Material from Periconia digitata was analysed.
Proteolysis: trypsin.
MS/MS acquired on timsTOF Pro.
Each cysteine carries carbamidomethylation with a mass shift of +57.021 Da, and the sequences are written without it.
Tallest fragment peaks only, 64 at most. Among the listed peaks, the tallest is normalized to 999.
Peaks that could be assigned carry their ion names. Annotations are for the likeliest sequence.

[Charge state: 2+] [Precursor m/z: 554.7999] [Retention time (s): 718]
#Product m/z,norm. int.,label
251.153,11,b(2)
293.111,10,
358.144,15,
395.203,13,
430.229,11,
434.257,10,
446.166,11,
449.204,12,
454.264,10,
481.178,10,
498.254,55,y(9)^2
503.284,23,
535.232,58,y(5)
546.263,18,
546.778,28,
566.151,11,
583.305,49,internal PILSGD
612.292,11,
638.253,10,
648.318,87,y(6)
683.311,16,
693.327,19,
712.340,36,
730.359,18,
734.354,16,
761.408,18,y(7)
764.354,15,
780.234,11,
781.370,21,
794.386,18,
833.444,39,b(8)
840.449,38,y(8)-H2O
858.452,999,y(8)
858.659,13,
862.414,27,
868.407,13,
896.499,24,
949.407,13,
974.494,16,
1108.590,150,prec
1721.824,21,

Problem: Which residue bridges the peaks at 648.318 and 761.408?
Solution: The gap equals 113.090 and corresponds to leucine or isoleucine (L/I), which has a residue mass of 113.084.

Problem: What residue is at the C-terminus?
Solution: The residue is lysine (K).

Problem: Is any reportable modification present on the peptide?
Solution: Modifications to report: none.

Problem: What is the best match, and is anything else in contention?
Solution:
#1 IHPILSGDEK [99%]

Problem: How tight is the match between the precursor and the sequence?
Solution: The mass error is -6.5 ppm, as the calculated m/z is 554.8035.

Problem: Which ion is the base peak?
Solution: The ion y(8) accounts for m/z 858.452: the last 8 residues (PILSGDEK), charge 1+.

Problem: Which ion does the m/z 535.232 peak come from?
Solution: The annotation at m/z 535.232 is y(5), which stands for the last 5 residues (SGDEK), charge 1+.

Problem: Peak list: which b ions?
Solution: b2 and b8.